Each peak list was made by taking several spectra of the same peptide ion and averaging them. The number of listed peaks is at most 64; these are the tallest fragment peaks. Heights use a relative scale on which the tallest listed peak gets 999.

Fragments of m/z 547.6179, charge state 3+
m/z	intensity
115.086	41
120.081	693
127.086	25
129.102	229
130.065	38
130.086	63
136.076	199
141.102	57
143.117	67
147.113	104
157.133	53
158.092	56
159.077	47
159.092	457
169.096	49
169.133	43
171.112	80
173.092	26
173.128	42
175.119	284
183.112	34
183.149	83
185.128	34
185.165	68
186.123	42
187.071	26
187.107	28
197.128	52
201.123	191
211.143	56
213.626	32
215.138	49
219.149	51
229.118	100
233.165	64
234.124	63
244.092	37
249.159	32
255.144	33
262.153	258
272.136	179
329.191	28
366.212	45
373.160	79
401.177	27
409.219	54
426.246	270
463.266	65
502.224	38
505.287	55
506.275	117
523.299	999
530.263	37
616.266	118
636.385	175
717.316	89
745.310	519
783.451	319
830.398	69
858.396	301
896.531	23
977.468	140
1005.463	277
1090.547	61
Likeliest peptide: RN[Deamidated]ETNELFIPPGPR, probability 99%
Modifications: deamidation on N2
Chemical formula: C72H113N21O23
Intensity explained: 66%
Backbone bonds with an ion: 11 of 13
Source protein: Energy-dependent translational throttle protein EttA (ettA, P0A9W3)
Protein's organism: Escherichia coli
Order not shown by the fragments: R1-N2, G12-P13
Peak assignments: 120.081 = Imm-F; 158.092 = y1-NH3; 175.119 = y1; 183.149 = internal-IP-CO; 211.143 = internal-IP; 213.626 = y4^2; 244.092 = internal-NE; 255.144 = y2-NH3; 262.153 = y5^2; 272.136 = b2; 329.191 = y3; 373.160 = b6^2; 401.177 = b3; 409.219 = y4-NH3; 426.246 = y4; 502.224 = b4; 506.275 = y5-NH3; 523.299 = y5; 616.266 = b5; 636.385 = y6; 717.316 = a6; 745.310 = b6; 783.451 = y7; 830.398 = a7; 858.396 = b7; 896.531 = y8; 977.468 = a8; 1005.463 = b8

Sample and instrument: The biological material was derived from Escherichia coli. MS/MS fragmentation: HCD.